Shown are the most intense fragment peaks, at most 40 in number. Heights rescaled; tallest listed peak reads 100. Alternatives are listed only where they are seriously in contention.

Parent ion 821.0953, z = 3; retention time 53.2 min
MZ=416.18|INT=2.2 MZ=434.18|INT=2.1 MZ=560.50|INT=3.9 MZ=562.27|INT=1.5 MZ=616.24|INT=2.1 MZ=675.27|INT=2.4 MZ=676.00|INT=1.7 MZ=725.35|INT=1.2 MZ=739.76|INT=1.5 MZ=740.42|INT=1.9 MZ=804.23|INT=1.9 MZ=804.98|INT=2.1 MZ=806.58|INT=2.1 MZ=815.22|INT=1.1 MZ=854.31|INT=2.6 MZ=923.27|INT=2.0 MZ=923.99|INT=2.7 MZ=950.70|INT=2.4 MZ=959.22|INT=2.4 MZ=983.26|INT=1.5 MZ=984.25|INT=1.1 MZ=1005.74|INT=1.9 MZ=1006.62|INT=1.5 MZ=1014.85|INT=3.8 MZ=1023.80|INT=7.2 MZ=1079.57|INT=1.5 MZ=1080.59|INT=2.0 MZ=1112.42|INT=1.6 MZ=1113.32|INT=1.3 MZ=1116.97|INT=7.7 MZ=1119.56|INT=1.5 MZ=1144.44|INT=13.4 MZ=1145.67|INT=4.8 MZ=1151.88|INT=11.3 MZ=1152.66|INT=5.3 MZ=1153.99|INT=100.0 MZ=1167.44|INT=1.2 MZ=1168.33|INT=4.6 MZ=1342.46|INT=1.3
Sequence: (+304.21)-EQYEEETEAK(+304.21)AELQR - secure
Modified residues: a TMTpro tag on the N-terminus and a TMTpro tag on K10
Calculated mass: 2460.2629 Da
Error: +0.5 ppm
Explained intensity: 20%
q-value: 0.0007
Observed mass: 2460.264 Da
Order not fixed by the main ion series: Q2-E4, T7-E8, A9-K10, L13-Q14
Interpreted peaks: 416.18 = y3 | 434.18 = b1 | 560.50 = y7 2+ | 616.24 = y5 | 675.27 = y9 2+ | 854.31 = b4 | 923.27 = b10 2+ | 959.22 = b11 2+ | 1023.80 = b12 2+ | 1119.56 = y7 | 1144.44 = b14 2+

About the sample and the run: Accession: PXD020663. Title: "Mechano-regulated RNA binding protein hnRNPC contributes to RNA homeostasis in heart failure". The sample is from Homo sapiens. The study asks how extracellular matrix remodelling in heart failure changes the RNA-binding protein hnRNPC, its localisation to the sarcomeric Z-disk, and alternative splicing. The proteomics part uses hnRNPC immunoprecipitation and TMT-labelled quantitative proteomics. The peptides result from digestion with trypsin. Acquired on Orbitrap Fusion Lumos with CID. Low-resolution MS/MS; allow 0.5 m/z on fragment masses.